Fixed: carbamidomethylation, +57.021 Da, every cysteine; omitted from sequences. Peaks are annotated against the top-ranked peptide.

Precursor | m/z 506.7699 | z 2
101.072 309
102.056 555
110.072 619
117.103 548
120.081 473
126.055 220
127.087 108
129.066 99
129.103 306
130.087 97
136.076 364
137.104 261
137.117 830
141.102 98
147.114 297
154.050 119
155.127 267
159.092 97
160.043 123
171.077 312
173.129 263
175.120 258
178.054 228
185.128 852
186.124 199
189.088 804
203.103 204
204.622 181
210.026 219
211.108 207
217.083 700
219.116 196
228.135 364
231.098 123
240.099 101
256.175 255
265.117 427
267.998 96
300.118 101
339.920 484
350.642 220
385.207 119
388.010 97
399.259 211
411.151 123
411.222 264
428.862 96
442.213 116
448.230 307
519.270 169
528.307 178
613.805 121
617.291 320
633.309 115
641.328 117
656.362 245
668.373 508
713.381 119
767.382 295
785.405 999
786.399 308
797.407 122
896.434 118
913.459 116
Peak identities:
| m/z | ion |
|---|---|
| 785.405 | y6 |
| 185.128 | y1 |
| 102.056 | E immonium |
| 228.135 | b2 |
| 101.072 | Q immonium |
| 448.230 | y7-H2O 2+ |
| 656.362 | y5 |
| 399.259 | y3 |
| 211.108 | b2-NH3 |
| 528.307 | y4 |
| 896.434 | y7-NH3 |
| 913.459 | y7 |
Possible sequences:
- VQEQELTR(+10.01) 0.99
PTMs: a heavy SILAC label on R8; Chemical formula: C35[13C]6H71N9[15N]4O16; Theoretical neutral mass: 1011.5224 Da; Intensity explained: 25%; Bonds covered: 6 of 7; Protein match: Desmoplakin (DSP, P15924); Position in protein: 1530-1537; Neutral mass: 1011.525 Da; Residues the ladder does not order: L6-T7

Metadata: SILAC-labeled Huh7.5 cells, biotin labeling, streptavidin pull-down of mixed light/heavy lysates, SDS-PAGE and in-gel trypsin digestion; nanoAcquity C18 60 min gradient, Q Exactive DDA top15 HCD. Sample conditions: organism: Homo sapiens; hepatitis C virus; strain: Huh7.5; material: cell lysate streptavidin pull-down; extract: biotinylated proteins, streptavidin enrichment, in-gel trypsin digest. The protease here was trypsin. The measurements used Q Exactive as the mass spectrometer and HCD for fragmentation.